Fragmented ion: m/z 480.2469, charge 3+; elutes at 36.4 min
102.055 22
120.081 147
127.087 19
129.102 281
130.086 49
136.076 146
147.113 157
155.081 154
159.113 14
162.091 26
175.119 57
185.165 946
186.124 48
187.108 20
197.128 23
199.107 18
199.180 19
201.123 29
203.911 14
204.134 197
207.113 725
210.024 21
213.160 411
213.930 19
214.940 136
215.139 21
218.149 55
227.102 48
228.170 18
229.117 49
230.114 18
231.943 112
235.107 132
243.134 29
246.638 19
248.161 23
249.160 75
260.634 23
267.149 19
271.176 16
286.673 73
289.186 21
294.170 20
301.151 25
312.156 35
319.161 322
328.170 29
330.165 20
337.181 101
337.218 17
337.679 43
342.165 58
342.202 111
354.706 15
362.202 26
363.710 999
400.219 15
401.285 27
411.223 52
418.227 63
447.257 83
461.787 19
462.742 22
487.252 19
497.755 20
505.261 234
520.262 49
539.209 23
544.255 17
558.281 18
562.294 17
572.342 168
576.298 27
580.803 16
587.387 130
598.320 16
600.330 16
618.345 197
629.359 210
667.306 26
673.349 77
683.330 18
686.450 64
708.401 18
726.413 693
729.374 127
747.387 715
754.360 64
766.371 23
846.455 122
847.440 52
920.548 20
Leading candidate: VKFFEDPESAAAK, probability 0.90
Calculated monoisotopic mass: 1437.7140 Da; Backbone bonds with an ion: 7 of 12; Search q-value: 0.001; Source protein: Protein KRI1 (KRI1, P42846); Species: Saccharomyces cerevisiae; Measured neutral mass: 1437.719 Da
Matched peaks: y1-H2O (129.102), y1 (147.113), imm(F) (120.081), y7²⁺ (337.181), y5 (447.257), y7 (673.349), y2 (218.149), y1-NH3 (130.086), y2-NH3 (201.123), y7-H2O²⁺ (328.170), y6 (576.298), b6 (766.371), imm(E) (102.055), y3 (289.186), b2 (228.170), y6-H2O (558.281), y3-H2O (271.176)
Another precursor seems to contribute: RHPEYAVSVLLR [z=3] - y1 (175.119), y3 (401.285), b4 (520.262), y5 (587.387), y6 (686.450), b6 (754.360), y8 (920.548)

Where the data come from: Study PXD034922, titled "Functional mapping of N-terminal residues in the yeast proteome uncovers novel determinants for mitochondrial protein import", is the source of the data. Species: Saccharomyces cerevisiae. Sample details: strain: BY4741; material: cells; genotype: NAT3-protein A tagged; treatment: bait Nat3p (NatB); extract: IgG affinity purification of translating ribosomes (sel-TRAP). Enzyme used for proteolysis: trypsin. Instrument used: Q Exactive. Fragmentation used: HCD.